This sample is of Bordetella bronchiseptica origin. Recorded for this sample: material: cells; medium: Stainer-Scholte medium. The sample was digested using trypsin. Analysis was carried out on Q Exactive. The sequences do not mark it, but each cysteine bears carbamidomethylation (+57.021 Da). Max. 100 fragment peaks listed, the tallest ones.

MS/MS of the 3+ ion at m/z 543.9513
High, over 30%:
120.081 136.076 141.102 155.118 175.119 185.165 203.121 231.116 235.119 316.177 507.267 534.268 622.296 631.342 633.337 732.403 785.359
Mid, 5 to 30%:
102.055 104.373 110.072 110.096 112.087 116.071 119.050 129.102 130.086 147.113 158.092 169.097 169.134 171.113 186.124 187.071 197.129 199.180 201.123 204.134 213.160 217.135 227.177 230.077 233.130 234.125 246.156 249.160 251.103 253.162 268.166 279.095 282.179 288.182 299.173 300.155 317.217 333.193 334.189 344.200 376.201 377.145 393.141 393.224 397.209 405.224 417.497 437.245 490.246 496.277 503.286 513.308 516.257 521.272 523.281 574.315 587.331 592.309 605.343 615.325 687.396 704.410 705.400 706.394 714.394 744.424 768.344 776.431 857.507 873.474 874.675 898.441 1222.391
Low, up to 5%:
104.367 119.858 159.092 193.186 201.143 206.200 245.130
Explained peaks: 175.119 is y1 +R, 246.156 is y2 +A, 393.224 is y3 +F, 507.267 is y4 +N, 622.296 is y5 +D, 785.359 is y6 +Y, 898.441 is y7 +I, 235.119 is b2 +HP, 334.189 is b3 +V, 405.224 is b4 +A, 534.268 is b5 +E, 633.337 is b6 +V, 732.403 is b7 +V, 158.092 is y1-NH3, 376.201 is y3-NH3, 490.246 is y4-NH3, 316.177 is b3-H2O, 516.257 is b5-H2O, 615.325 is b6-H2O, 714.394 is b7-H2O, 605.343 is a6, 704.410 is a7, 169.134 is PV-CO internal, 171.113 is VA internal, 185.165 is VI-CO internal, 197.129 is PV internal, 213.160 is VI internal, 230.077 is DN internal, 251.103 is YD-CO internal, 268.166 is PVA internal, 279.095 is YD internal, 300.155 is VAE internal, 377.145 is DNF internal, 393.141 is YDN internal, 397.209 is PVAE internal, 496.277 is PVAEV internal, 102.055 is imm(E), 110.072 is imm(H), 112.087 is imm(R-NH3), 120.081 is imm(F), 136.076 is imm(Y)
What it could be:
* HPVAEVVIYDNFAR (confidence 99%)
Mods: none; Mass error: +0.6 ppm; Share of listed intensity explained: 58%; Protein: 3-beta hydroxysteroid dehydrogenase/isomerase family protein (L490_4978, A0ABR4RIZ2); Residues: 28-41; Taxon: Bordetella bronchiseptica; Precursor neutral mass: 1628.832 Da; Residues whose order the peaks leave open: H1-P2